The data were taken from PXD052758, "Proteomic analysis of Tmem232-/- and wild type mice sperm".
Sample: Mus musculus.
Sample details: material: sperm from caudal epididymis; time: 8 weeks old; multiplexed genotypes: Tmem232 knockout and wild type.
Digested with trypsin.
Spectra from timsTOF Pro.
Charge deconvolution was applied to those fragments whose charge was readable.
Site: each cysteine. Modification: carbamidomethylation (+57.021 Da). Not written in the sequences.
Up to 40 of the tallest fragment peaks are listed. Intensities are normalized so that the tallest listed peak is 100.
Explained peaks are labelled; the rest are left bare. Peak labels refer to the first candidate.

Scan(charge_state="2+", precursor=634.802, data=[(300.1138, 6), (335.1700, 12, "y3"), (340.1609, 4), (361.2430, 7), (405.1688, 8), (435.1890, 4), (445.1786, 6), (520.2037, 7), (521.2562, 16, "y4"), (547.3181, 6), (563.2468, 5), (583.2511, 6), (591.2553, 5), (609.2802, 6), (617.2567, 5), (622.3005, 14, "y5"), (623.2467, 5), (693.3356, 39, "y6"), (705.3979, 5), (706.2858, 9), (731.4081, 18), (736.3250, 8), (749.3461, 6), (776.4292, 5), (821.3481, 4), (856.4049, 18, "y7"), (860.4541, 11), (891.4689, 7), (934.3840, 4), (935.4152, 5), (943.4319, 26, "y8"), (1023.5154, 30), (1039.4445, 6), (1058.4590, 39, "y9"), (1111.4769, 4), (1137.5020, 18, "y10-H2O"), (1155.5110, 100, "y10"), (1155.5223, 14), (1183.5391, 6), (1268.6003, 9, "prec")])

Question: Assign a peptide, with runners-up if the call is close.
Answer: LPDSYATWMGK
Probability correct: 0.99

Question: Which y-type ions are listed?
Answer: y3, y4, y5, y6, y7, y8, y9 and y10.

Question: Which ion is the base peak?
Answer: That's y10 at m/z 1155.5110, in other words the last 10 residues (PDSYATWMGK), charge 1+.

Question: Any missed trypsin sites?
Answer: Count: 0.

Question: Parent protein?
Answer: Xaa-Pro dipeptidase (Pepd, Q11136), residues 100 to 110.